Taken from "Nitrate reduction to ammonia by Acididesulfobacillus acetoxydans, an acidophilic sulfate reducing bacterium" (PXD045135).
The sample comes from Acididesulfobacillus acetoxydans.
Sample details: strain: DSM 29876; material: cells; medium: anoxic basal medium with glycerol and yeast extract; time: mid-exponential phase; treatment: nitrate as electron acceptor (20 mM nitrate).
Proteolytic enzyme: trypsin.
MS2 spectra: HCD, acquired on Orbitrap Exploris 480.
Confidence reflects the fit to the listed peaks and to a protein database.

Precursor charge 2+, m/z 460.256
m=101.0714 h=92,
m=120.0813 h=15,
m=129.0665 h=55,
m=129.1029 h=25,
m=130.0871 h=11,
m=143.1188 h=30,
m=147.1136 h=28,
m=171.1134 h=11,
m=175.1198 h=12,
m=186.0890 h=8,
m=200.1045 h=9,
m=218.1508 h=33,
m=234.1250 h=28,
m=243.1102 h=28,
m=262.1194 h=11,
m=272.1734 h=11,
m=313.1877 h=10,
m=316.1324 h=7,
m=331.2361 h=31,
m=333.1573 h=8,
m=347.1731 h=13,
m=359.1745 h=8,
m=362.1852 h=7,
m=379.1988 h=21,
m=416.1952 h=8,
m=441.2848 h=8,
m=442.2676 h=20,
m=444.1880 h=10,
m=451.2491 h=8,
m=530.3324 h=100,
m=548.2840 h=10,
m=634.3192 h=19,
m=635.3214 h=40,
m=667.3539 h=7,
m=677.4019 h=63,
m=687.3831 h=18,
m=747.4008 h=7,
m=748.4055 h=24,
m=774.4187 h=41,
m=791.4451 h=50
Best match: GANFAQLAK
Confidence in the match: confident
Not ruled out: -
Backbone bonds with an ion: 6 of 8; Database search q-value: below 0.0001; Order taken from the database: G1-A2, A5-Q6
Peak assignments:
mz,ion
147.1136,y1
218.1508,y2
331.2361,y3
530.3324,y5
677.4019,y6
791.4451,y7
129.0665,b2
243.1102,b3
129.1029,y1-H2O
130.0871,y1-NH3
441.2848,y4-H2O
442.2676,y4-NH3
774.4187,y7-NH3
444.1880,b5-NH3
101.0714,a2
451.2491,precursor-H2O^2
186.0890,AN internal
200.1045,AQ internal
234.1250,NF-CO internal
262.1194,NF internal
313.1877,AQL internal
333.1573,ANF internal
347.1731,FAQ internal
120.0813,imm F